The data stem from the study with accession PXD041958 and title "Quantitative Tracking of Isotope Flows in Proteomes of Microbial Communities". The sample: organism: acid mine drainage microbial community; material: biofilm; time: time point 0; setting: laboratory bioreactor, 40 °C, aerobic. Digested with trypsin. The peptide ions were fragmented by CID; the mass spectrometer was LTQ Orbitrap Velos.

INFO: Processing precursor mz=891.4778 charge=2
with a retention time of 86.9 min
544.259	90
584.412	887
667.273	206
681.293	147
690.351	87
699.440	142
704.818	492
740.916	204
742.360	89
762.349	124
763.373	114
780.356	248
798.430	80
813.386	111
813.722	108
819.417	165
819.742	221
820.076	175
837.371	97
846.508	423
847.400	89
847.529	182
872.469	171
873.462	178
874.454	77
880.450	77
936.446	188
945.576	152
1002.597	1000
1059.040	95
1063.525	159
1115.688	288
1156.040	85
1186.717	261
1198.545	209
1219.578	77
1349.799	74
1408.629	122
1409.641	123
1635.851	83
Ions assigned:
y9	1002.597
y5	584.412
y7	846.508
y10	1115.688
y11	1186.717
b7	780.356
b11	1198.545
b6	667.273
y13 2+	740.916
b9	936.446
y8	945.576
y6	699.440
b7-H2O	762.349
b15	1635.851
y14 2+	798.430
Peptide: VSDMYAIGVFDPLKVK
ID confidence: almost certain, 99%
PTMs: none
Molecular formula: C83H132N18O23S
Calculated monoisotopic mass: 1780.9433 Da
Mass error: -1.3 ppm
Share of listed intensity explained: 57%
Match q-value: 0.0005
Precursor neutral mass: 1780.941 Da
Stretches of unproven order: V1-S2, M4-Y5, P12-V15